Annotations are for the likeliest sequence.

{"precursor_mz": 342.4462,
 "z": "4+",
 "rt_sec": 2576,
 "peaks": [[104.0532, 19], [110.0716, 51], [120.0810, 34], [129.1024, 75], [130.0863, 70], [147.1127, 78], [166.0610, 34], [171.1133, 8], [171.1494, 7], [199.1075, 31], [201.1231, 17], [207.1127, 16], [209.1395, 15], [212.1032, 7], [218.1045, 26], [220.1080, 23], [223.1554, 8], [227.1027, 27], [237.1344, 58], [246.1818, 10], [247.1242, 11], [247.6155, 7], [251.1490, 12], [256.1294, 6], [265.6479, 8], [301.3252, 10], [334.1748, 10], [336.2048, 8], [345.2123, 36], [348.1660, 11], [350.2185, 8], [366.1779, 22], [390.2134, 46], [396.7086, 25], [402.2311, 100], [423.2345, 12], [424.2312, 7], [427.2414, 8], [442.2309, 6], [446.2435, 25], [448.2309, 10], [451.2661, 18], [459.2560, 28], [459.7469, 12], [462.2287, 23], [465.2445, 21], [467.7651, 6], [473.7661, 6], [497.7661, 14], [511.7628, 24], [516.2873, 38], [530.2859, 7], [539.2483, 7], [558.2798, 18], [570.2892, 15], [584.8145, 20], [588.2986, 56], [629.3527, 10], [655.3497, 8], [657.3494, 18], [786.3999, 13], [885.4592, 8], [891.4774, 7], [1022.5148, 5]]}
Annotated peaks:
* 147.1127 = y1
* 246.1818 = y2
* 402.2311 = y7++
* 459.7469 = y8++
* 516.2873 = y9++
* 584.8145 = y10++
* 390.2134 = y10+++
* 423.2345 = y11+++
* 336.2048 = b3
* 129.1024 = y1-H2O
* 130.0863 = y1-NH3
* 171.1494 = a2
* 350.2185 = int VHL
* 366.1779 = int HLD
* 427.2414 = int VRGN
* 465.2445 = int VHLD
* 104.0532 = immonium M
* 110.0716 = immonium H
Best hit: VVHLDVRGNMVK, high, 99%
Mods: none
Formula: C59H103N19O16S
Monoisotopic mass: 1365.7551 Da
Intensity explained: 44%
Source protein: Apoptosis-inducing factor 1, mitochondrial (Aifm1, Q9Z0X1)
Location: 232-243

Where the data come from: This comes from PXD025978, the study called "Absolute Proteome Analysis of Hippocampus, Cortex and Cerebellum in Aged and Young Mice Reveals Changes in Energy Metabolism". In terms of species, the sample is from Mus musculus. The sample: strain: C57BL/10J; extract: SDS lysate, MED FASP LysC and trypsin digest. The protein sample was treated with trypsin for digestion. Instrument and fragmentation method: Q Exactive HF, HCD.